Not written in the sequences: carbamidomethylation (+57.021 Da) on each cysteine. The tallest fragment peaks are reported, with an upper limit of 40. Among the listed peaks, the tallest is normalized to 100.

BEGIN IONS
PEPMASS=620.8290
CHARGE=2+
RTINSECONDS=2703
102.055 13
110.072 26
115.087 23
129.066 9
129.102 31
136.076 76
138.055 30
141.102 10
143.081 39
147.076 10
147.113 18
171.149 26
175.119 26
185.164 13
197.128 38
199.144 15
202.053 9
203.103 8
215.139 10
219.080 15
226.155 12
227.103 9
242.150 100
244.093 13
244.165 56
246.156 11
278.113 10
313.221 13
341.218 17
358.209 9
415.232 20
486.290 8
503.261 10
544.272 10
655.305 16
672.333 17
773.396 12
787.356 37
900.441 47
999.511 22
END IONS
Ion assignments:
147.113 y1 +K
244.165 y2 +P
358.209 y3 +N
415.232 y4 +G
544.272 y5 +E
672.333 y6 +Q
787.356 y7 +D
900.441 y8 +I
999.511 y9 +V
143.081 b2 +AA
242.150 b3 +V
341.218 b4 +V
129.102 y1-H2O
226.155 y2-H2O
655.305 y6-NH3
115.087 a2
313.221 a4
171.149 int VV-CO
199.144 int VV
244.093 int DQ
102.055 Imm-E
Rank 1: AAVVIDQEGNPK
Conf.: 99%
Close rivals: none
Elemental formula: C53H89N15O19
Precursor mass error: -2.0 ppm
Share of listed intensity explained: 62%
Backbone bonds with an ion: 10 of 11
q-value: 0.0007
Source protein: Large ribosomal subunit protein uL14c (rpl14, P56792)
Organism: Arabidopsis thaliana
Measured neutral mass: 1239.643 Da
Termini: one end was not made by the enzyme

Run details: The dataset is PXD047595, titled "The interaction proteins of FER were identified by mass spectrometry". Sample: Arabidopsis thaliana. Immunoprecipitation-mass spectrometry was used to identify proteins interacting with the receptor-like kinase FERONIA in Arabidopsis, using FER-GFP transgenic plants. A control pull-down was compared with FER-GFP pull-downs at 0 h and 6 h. Protease: trypsin. Instrument used: Q Exactive Plus. Fragmentation used: HCD.